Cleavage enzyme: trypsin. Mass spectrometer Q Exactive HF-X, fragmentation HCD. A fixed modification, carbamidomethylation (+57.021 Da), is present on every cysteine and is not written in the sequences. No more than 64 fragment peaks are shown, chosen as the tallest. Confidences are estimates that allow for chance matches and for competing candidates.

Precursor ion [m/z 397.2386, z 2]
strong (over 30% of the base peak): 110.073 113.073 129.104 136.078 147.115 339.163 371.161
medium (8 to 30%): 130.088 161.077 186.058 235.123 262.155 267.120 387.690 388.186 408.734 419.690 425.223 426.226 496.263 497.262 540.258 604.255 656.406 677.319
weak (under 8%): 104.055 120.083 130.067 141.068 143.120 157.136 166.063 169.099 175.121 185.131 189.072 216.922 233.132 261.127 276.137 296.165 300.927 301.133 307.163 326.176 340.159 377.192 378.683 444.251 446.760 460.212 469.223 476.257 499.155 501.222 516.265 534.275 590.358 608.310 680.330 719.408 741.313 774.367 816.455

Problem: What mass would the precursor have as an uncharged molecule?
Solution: 792.463 Da, the result of (m/z minus 1.00728) times 2.

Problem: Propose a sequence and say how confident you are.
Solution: HPLDAIK (0.95)

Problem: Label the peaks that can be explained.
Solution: H immonium at 110.07; y1-NH3 at 130.09; y1 at 147.12; b2 at 235.12; b5-H2O at 516.27; b5 at 534.28; y6 at 656.41

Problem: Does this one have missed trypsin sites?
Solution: Zero missed sites.

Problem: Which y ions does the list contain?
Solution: y1 and y6.

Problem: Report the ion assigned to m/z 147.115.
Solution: The annotation at m/z 147.115 is y1, which stands for the last residue (K), charge 1+.